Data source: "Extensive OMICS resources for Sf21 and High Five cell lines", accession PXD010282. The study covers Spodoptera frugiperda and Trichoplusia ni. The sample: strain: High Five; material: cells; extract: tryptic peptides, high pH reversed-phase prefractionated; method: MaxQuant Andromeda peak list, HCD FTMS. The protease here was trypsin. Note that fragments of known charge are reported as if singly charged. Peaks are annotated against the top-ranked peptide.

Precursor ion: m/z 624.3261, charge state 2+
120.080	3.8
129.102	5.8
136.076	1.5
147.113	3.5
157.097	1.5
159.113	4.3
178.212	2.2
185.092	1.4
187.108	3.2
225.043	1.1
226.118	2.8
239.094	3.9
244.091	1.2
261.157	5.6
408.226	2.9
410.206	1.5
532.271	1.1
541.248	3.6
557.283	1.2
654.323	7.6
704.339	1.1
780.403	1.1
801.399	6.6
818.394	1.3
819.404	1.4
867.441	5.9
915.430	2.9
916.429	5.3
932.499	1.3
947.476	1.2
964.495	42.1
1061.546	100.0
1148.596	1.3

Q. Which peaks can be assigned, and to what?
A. [(1061.546, "y_9+"), (964.495, "y_8+"), (867.441, "y_7+"), (129.102, "y_1-H2O+"), (261.157, "y_2+"), (159.113, "a_2+"), (120.080, "imm. F"), (541.248, "int. PPSQM"), (147.113, "y_1+"), (187.108, "b_2+"), (408.226, "y_3+"), (157.097, "int. SP-CO"), (410.206, "int. PPSQ"), (185.092, "int. SP"), (947.476, "y_8-NH3+"), (704.339, "int. PSQMLF"), (780.403, "y_6+")]

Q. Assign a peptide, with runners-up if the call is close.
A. VSPPSQMLFNK (prob. 99%)